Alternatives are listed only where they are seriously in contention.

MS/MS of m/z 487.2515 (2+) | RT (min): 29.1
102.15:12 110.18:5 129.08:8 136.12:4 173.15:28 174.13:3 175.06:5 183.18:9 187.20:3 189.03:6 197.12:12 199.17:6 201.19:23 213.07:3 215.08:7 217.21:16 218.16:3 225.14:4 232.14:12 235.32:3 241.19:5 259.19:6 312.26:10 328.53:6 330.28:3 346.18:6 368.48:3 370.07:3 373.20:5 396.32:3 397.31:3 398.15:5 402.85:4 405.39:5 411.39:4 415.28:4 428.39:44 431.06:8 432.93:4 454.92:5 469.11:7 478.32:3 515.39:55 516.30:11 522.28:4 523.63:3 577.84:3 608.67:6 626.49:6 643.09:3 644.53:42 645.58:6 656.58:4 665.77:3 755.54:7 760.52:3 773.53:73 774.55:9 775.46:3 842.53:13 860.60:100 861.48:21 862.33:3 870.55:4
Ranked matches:
- ISEESPVGR [99%]
Calculated monoisotopic mass: 972.4876 Da | Bonds covered: 6 of 8 | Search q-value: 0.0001 | Protein match: Transcription elongation factor GreA (DR_1970, Q9RSZ9) | Location: 123-131 | Neutral mass: 972.488 Da | Order not fixed by the main ion series: P6-V7, G8-R9
Peak labels: y2 = 232.14, y4 = 428.39, y5 = 515.39, y6 = 644.53, y7 = 773.53, y8 = 860.60, b2 = 201.19, b3 = 330.28, y4-NH3 = 411.39, y6-H2O = 626.49, y7-H2O = 755.54, y8-H2O = 842.53, b2-H2O = 183.18, b3-H2O = 312.26, a2 = 173.15, y5 isotope = 516.30, y6 isotope = 645.58, y7 isotope = 774.55, y8 isotope = 861.48

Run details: Proteins were digested with trypsin. The technique used to fragment the peptides was HCD. Fragment masses are of low resolution, good to about 0.5 m/z.